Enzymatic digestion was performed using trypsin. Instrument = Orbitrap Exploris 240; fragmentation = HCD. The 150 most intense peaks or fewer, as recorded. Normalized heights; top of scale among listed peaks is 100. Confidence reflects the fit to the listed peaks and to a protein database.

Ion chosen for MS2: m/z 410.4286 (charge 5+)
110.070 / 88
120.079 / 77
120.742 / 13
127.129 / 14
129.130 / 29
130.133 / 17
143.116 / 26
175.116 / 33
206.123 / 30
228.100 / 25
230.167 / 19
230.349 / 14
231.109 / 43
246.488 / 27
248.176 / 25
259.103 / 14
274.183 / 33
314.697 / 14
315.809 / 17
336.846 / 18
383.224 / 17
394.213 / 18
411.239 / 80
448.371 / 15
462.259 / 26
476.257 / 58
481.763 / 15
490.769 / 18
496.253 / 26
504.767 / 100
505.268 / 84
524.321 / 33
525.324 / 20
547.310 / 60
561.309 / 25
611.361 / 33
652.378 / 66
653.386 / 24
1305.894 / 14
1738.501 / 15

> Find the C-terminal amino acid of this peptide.
Arginine (R).

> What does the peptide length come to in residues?
Residue count: 16.

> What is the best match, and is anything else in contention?
#1 [TMT6plex]-RLEHGEGLQFGAIHVR | confident

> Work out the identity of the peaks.
m/z 504.767: b_7^2
m/z 110.070: imm H
m/z 505.268: b_7^2 M+1
m/z 120.079: imm F
m/z 652.378: y_6
m/z 476.257: b_6^2
m/z 175.116: y_1
m/z 274.183: y_2
m/z 611.361: b_3-17
m/z 524.321: y_4
m/z 206.123: y_3^2
m/z 129.130: reporter
m/z 496.253: b_7-17^2
m/z 561.309: b_8^2
m/z 653.386: y_6 M+1
m/z 525.324: y_4 M+1
m/z 230.167: cleaved tag
m/z 336.846: b_7^3
m/z 394.213: y_3-17
m/z 130.133: reporter
m/z 383.224: b_4^2
m/z 127.129: reporter
m/z 314.697: b_3^2

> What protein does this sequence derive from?
Hydroxyacylglutathione hydrolase-like protein (Haghl, Q9DB32), residues 88 to 103.

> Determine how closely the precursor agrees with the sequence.
Theoretical m/z 410.4328; mass error -10.3 ppm.

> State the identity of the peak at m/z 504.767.
Peak at m/z 504.767, assigned b_7^2: the first 7 residues (RLEHGEG), charge 2+.